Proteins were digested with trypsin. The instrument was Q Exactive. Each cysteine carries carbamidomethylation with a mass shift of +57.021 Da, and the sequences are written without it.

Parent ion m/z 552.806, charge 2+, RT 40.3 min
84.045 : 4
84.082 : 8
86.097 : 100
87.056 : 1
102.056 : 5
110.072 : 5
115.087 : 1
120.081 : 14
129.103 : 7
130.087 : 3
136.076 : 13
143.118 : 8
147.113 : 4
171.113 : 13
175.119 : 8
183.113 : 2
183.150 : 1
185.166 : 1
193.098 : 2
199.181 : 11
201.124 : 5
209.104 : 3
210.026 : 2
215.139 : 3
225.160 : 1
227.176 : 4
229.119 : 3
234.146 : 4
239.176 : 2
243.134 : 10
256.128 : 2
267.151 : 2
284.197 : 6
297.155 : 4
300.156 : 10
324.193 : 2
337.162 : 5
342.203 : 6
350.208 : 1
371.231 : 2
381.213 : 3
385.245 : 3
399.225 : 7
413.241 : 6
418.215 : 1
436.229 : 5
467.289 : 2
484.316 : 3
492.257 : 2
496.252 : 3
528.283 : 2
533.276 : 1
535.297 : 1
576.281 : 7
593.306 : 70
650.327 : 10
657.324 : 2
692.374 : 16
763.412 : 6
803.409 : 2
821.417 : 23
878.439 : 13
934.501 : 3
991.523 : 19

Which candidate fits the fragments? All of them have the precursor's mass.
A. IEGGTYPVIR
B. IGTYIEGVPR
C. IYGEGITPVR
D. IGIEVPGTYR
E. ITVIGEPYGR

The answer is D, IGIEVPGTYR. Matching b and y ions: 6 for A, 4 for B, 2 for C, 11 for D and 5 for E.

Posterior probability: 99%
Peak annotations:
m/z 175.12: y1
m/z 496.25: y4
m/z 593.31: y5
m/z 297.16: y5++
m/z 692.37: y6
m/z 821.42: y7
m/z 934.50: y8
m/z 991.52: y9
m/z 171.11: b2
m/z 284.20: b3
m/z 413.24: b4
m/z 576.28: y5-NH3
m/z 803.41: y7-H2O
m/z 143.12: a2
m/z 385.25: a4
m/z 201.12: int(EV-CO)
m/z 215.14: int(IE-CO)
m/z 229.12: int(EV)
m/z 243.13: int(IE)
m/z 256.13: int(PGT)
m/z 300.16: int(GIE)
m/z 324.19: int(IEV-H2O)
m/z 342.20: int(IEV)
m/z 399.23: int(GIEV)
m/z 84.05: imm(E-H2O)
m/z 86.10: imm(L/I)
m/z 102.06: imm(E)
m/z 136.08: imm(Y)
Likely co-fragmented peptide: AHQVVEDGYEFFSK (3+), giving y1 147.11, b2 209.10, y2 234.15, b3 337.16, y3 381.21, b4 436.23, y4 528.28, b5 535.30, y5 657.32